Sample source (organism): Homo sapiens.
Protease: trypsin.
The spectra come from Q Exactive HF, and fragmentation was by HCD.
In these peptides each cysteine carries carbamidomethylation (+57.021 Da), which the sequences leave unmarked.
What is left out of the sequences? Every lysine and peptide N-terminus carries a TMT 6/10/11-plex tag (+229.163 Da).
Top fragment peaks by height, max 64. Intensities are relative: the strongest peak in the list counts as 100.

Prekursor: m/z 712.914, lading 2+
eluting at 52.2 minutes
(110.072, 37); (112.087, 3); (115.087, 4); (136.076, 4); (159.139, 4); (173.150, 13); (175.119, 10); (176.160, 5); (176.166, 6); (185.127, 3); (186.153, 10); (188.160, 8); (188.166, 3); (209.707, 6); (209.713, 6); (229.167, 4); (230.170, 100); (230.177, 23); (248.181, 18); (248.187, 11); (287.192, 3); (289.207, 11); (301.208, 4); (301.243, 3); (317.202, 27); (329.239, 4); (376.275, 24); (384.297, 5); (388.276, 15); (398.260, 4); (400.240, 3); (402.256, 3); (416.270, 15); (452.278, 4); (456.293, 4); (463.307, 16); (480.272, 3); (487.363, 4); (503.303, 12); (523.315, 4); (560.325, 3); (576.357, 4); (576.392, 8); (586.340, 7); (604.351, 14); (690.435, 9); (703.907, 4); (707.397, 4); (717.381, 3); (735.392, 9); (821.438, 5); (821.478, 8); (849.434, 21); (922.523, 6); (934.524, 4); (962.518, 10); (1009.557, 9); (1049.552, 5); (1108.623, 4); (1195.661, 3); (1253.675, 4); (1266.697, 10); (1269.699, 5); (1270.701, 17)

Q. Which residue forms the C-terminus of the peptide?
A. Residue: lysine (K).

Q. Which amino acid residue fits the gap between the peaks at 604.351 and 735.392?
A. Spacing 131.041 -> methionine (M), residue mass 131.040.

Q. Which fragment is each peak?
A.
230.170,whole tag
289.207,a1
317.202,b1
376.275,y1
388.276,a2
398.260,b2-H2O
416.270,b2
463.307,y2
503.303,b3
576.357,a4
576.392,y3
586.340,b4-H2O
604.351,b4
690.435,y4
703.907,p-H2O 2+
707.397,a5
717.381,b5-H2O
735.392,b5
821.438,a6
821.478,y5
849.434,b6
922.523,y6
934.524,a7
962.518,b7
1009.557,y7
1049.552,b8
1108.623,y8

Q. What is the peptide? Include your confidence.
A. SVSTMNLSK
Confidence in the match: 99%
Alternatives: none

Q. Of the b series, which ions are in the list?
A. b1, b2, b3, b4, b5, b6, b7 and b8.

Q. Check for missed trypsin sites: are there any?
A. Missed sites: 0.